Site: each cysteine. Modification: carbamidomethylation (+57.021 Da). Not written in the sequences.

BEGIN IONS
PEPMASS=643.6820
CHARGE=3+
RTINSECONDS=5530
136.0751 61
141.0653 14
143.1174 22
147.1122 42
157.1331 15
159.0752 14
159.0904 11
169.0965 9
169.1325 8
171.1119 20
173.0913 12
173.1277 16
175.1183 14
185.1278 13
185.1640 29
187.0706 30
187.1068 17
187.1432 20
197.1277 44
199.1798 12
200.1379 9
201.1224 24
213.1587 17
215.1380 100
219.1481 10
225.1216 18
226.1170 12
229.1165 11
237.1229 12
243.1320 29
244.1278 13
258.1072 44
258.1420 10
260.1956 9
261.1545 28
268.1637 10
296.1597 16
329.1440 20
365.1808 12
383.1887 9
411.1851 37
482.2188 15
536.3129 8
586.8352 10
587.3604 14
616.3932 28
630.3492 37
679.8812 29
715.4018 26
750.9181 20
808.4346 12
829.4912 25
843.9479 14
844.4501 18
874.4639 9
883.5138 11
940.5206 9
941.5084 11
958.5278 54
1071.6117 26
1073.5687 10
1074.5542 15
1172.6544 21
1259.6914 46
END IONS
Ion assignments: 143.1174: int(AV-CO) | 147.1122: y1 | 157.1331: int(LA-CO) | 159.0752: int(AD-CO) | 169.0965: int(VS-H2O) | 171.1119: int(AV) | 185.1278: int(LA) | 187.0706: int(AD) | 187.1068: int(VS) | 215.1380: a2 | 225.1216: b2-H2O | 243.1320: b2 | 244.1278: y2-NH3 | 258.1072: int(ADA) | 258.1420: int(AVS) | 261.1545: y2 | 296.1597: b3-H2O | 329.1440: int(ADAA) | 411.1851: b4-H2O | 482.2188: b5-H2O | 536.3129: y9^2 | 586.8352: y10^2 | 587.3604: y5 | 630.3492: y11^2 | 679.8812: y12^2 | 715.4018: y13^2 | 750.9181: y14^2 | 808.4346: y15^2 | 829.4912: y7 | 843.9479: y16^2 | 844.4501: y16^2 M+1 | 940.5206: y8-H2O | 941.5084: y8-NH3 | 958.5278: y8 | 1071.6117: y9 | 1172.6544: y10 | 1259.6914: y11
First choice: ELADAAVSTIEIERAVNK, 0.99
Modified residues: none; Elemental formula: C82H141N23O30; Calculated mass: 1928.0215 Da; Precursor mass error: +1.4 ppm; Order taken from the database: E1-L2, I12-E13, R14-V16

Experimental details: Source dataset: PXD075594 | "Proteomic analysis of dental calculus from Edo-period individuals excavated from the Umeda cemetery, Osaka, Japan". Sample conditions: organism: Homo sapiens; material: dental calculus (archaeological). Digest: trypsin. For these measurements the instrument was Q Exactive Plus and fragmentation was done by HCD.